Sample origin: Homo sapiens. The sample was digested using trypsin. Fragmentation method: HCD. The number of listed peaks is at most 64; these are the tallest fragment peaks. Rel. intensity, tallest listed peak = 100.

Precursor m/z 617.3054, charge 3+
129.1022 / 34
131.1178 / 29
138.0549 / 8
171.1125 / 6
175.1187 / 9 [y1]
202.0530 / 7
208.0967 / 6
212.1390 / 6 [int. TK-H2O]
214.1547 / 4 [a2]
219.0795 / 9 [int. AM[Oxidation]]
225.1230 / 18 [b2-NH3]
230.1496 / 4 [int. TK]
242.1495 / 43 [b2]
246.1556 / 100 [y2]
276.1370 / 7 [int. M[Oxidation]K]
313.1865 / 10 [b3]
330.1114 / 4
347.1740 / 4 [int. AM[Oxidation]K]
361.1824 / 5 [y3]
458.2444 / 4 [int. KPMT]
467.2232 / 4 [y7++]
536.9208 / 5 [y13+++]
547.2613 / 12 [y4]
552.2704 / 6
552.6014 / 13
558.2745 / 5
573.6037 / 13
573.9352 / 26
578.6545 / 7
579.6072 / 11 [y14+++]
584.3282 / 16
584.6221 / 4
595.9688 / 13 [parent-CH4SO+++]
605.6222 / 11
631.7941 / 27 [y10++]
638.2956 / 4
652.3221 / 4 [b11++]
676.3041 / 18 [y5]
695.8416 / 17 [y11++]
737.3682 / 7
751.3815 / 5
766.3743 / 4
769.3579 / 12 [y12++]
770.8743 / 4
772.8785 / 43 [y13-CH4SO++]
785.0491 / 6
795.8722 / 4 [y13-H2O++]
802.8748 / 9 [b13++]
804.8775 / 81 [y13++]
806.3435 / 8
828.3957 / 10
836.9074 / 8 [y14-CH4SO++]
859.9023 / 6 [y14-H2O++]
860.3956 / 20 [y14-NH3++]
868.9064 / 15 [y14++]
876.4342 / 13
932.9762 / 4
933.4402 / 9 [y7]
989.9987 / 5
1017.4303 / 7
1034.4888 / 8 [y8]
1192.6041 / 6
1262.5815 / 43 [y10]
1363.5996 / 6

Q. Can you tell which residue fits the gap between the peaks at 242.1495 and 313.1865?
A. The observed gap, 71.0370, agrees with the residue mass of alanine (A), 71.0371.

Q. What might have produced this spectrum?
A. IQAM[Oxidation]KPMTKEEWDAR (confidence 99%)